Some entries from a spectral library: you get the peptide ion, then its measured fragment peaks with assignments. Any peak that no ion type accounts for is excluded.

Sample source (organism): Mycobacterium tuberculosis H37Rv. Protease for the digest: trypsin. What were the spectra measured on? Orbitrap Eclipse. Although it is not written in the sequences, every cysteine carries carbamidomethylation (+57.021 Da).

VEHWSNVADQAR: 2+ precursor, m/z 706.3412
110.071, 24 (H immonium)
175.119, 14 (y1)
201.122, 9 (a2)
267.108, 11 (EH internal)
296.151, 14 (HW-CO internal)
324.147, 15 (HW internal)
348.167, 7 (b3-H2O)
366.178, 60 (b3)
374.216, 27 (y3)
489.242, 8 (y4)
524.262, 12 (a4)
552.257, 9 (b4)
560.283, 14 (y5)
583.281, 11 (y10-H2O^2)
592.285, 59 (y10^2)
697.833, 9 (precursor-NH3^2)
773.392, 23 (y7)
860.424, 95 (y8)
1046.503, 100 (y9)
1183.563, 15 (y10)
How sure: 0.99